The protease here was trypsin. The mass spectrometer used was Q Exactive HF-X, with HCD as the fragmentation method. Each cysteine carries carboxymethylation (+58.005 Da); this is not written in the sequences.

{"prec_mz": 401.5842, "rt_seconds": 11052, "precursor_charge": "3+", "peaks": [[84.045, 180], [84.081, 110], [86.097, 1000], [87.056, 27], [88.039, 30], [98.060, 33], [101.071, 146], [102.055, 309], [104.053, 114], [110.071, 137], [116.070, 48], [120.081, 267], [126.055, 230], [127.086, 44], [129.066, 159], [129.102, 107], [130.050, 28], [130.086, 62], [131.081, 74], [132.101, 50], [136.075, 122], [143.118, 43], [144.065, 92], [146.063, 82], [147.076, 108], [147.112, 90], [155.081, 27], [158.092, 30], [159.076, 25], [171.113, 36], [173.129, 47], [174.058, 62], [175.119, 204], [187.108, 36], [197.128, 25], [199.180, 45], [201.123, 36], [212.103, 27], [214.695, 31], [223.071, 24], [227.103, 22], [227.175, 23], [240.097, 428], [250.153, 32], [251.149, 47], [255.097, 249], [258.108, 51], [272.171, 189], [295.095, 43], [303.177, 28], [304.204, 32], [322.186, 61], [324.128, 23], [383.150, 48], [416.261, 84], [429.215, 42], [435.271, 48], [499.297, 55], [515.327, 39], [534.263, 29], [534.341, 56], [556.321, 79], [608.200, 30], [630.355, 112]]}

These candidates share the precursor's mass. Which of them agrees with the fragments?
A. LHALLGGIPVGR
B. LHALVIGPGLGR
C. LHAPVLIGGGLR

Candidate B.

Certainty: very strong
What each peak is:
- 86.097: imm L/I
- 175.119: y1
- 110.071: imm H
- 556.321: y6
- 322.186: b3
- 534.341: b5
- 499.297: y5
- 435.271: b4
- 251.149: b2
- 250.153: y5^2+
- 158.092: y1-NH3
- 212.103: int GPG